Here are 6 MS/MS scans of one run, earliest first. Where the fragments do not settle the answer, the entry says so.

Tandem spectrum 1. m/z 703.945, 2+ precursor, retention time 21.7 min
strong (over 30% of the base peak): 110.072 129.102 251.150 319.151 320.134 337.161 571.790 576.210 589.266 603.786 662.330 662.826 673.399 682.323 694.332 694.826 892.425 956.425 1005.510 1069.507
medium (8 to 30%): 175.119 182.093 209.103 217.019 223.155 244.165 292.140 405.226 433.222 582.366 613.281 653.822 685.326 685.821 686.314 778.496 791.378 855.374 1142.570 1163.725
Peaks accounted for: y2 +PK at 244.165, b8 at 778.496, b11 +KEK at 1163.725, b11²⁺ at 582.366, y1-H2O at 129.102
Leading candidate: VRGGVPLVKEKPK
Conf.: low
Other contenders: nothing close
Apparently also in the isolation window: QAHLTNQYM[Oxidation]QR, charge 2, m/z 703.34; its peaks: y1 at 175.119, b3 at 337.161, y4 at 613.281, y6 at 855.374, y7 at 956.425, y8 at 1069.507

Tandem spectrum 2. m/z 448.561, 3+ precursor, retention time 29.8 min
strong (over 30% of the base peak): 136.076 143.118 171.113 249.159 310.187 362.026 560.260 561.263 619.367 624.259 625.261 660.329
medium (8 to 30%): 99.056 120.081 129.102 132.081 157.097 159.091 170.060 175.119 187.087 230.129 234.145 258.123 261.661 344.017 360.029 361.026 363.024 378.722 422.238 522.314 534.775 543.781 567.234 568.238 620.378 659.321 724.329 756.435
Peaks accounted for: y6 at 756.435, y6²⁺ at 378.722, y7²⁺ +S at 422.238, y9²⁺ +EN at 543.781, b2 +AW at 258.123, y1-H2O at 129.102, a2 at 230.129, imm. W at 159.091
Leading candidate: AWENSPNLREK
Conf.: high
Other contenders: nothing close
Chemical formula: C58H90N18O19; Backbone bonds with an ion: 3 of 10; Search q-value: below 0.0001; Protein match: Protein PRRC2C (Prrc2c, Q3TLH4); Residues whose order the peaks leave open: A1-W2, E3-N4, P6-K11

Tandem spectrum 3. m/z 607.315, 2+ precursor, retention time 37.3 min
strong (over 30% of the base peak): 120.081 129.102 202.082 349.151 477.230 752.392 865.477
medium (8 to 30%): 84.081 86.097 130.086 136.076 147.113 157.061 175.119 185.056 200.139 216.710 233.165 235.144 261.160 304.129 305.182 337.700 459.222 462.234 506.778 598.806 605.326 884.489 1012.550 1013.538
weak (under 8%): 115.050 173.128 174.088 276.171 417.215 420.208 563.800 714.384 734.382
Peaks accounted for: y1 +K at 147.113, y3 +GT at 305.182, y4 +D at 420.208, y5 +G at 477.230, y6 +K at 605.326, y7 +F at 752.392, y8 +L at 865.477, y9 +F at 1012.550, y9²⁺ at 506.778, y10²⁺ +N at 563.800, b2 +SN at 202.082, b3 +F at 349.151, b4 +L at 462.234, y1-H2O at 129.102, y1-NH3 at 130.086, y5-H2O at 459.222, y7-H2O at 734.382, b2-NH3 at 185.056, a2 at 174.088, precursor-NH3²⁺ at 598.806, int FL-CO at 233.165, int FL at 261.160, int FK at 276.171, imm. K-NH3 at 84.081, imm. L/I at 86.097, imm. F at 120.081
Leading candidate: SNFLFKGDGTK
Conf.: very high
Other contenders: nothing close
Chemical formula: C55H84N14O17; Backbone bonds with an ion: 9 of 10; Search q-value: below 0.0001; Protein match: E3 ubiquitin-protein ligase MYCBP2 (Mycbp2, Q7TPH6); Residues whose order the peaks leave open: G9-T10

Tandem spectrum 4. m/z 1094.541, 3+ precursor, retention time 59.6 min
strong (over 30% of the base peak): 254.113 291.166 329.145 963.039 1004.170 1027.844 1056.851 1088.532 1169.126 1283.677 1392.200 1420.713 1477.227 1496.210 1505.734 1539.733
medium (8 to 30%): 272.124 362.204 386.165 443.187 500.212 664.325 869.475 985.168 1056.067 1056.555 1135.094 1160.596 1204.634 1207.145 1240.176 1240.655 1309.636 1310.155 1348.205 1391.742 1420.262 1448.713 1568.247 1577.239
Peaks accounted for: y3 +SGK at 291.166, y4 +A at 362.204, y8 at 664.325, y19²⁺ at 963.039, y21²⁺ +AD at 1056.067, y23²⁺ +PE at 1169.126, y24²⁺ +A at 1204.634, y25²⁺ +A at 1240.176, y26²⁺ +S at 1283.677, y27²⁺ +E at 1348.205, y30²⁺ +GGS at 1448.713, y31²⁺ +G at 1477.227, y32²⁺ +G at 1505.734, y32³⁺ at 1004.170, y33³⁺ +A at 1027.844, y34³⁺ +S at 1056.851, b3 +[Acetyl]-ASA at 272.124, b4 +G at 329.145, b5 +G at 386.165, b6 +G at 443.187, b7 +G at 500.212, b27²⁺ at 1309.636, b32²⁺ at 1496.210, b33²⁺ +S at 1539.733, b34²⁺ +G at 1568.247, y23-NH3²⁺ at 1160.596, b3-H2O at 254.113, precursor-H2O³⁺ at 1088.532
Leading candidate: [Acetyl]-ASAGGGGSESAAPEADRPQPRPFLIGVSGGTASGK
Conf.: very high
Other contenders: nothing close
Chemical formula: C138H221N43O50; Backbone bonds with an ion: 19 of 34; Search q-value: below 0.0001; Protein match: Uridine-cytidine kinase 1 (Uck1, P52623); Residues whose order the peaks leave open: P13-E14, A15-D16, R17-V27, S28-T31

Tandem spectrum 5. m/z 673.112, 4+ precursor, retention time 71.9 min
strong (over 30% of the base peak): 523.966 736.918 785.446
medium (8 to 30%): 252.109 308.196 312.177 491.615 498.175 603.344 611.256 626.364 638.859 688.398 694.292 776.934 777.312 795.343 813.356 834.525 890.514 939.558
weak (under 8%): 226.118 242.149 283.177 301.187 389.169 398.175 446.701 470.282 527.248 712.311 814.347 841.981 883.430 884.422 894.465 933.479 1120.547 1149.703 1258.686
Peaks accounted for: y2 +HR at 312.177, y10²⁺ at 603.344, y11²⁺ +A at 638.859, y12²⁺ +V at 688.398, y13²⁺ +P at 736.918, y13³⁺ at 491.615, y14²⁺ +P at 785.446, y14³⁺ at 523.966, y15²⁺ +L at 841.981, y16²⁺ +P at 890.514, y17³⁺ +P at 626.364, b2 +NH at 252.109, b4 +MD at 498.175, b5 +I at 611.256, b6 +T at 712.311, b7 +T at 813.356, b10 +PPL at 1120.547, y14-NH3²⁺ at 776.934, b6-H2O at 694.292, b7-H2O at 795.343, b7-H2O²⁺ at 398.175, b8-H2O²⁺ at 446.701, int PPL at 308.196
Leading candidate: NHMDITTPPLPPVAPEVLRVAEHR
Conf.: very high
Other contenders: nothing close
Chemical formula: C119H193N35O34S; Backbone bonds with an ion: 13 of 23; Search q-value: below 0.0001; Protein match: Constitutive coactivator of PPAR-gamma-like protein 1 (FAM120A, Q6A0A9); Residues whose order the peaks leave open: N1-H2, M3-D4, P15-E22, H23-R24

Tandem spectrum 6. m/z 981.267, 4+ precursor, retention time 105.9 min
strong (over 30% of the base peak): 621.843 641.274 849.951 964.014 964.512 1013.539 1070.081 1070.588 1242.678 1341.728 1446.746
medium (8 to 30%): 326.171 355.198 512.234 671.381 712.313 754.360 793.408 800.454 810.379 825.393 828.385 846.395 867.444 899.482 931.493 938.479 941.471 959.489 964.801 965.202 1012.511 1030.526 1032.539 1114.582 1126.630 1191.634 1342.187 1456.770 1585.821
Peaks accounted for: y6 at 800.454, y7 +M at 931.493, y8 +T at 1032.539, y10 +PL at 1242.678, y10²⁺ at 621.843, y11 +V at 1341.728, y11²⁺ at 671.381, y12 +D at 1456.770, y13 +E at 1585.821, y13²⁺ at 793.408, y14²⁺ +L at 849.951, y15²⁺ +V at 899.482, y16²⁺ +E at 964.014, y17²⁺ +V at 1013.539, y18²⁺ +I at 1070.081, y19²⁺ +L at 1126.630, y25²⁺ at 1446.746, b8 at 846.395, b9 +I at 959.489, b10 +A at 1030.526, b4-H2O at 355.198, b8-H2O at 828.385, b9-H2O at 941.471, b10-H2O at 1012.511, int PLD at 326.171, int PLDGE at 512.234, int PLDGEE at 641.274, y16²⁺ iso1 at 964.512, y18²⁺ iso1 at 1070.588
Leading candidate: TVTAWDTAIAPLDGEELIVEVLEDVPLTMHNFVRK
Conf.: high
Other contenders: nothing close
Chemical formula: C177H281N43O55S; Backbone bonds with an ion: 16 of 34; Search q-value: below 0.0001; Protein match: Serine/threonine-protein kinase A-Raf (Araf, P04627); Residues whose order the peaks leave open: T1-A8, P11-E16, P26-L27, H30-K35

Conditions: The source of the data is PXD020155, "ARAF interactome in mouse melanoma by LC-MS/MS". The biological material was derived from Mus musculus. Proteins were proteolysed with trypsin. The fragmentation method was HCD, and the measurements were made on Q Exactive HF-X.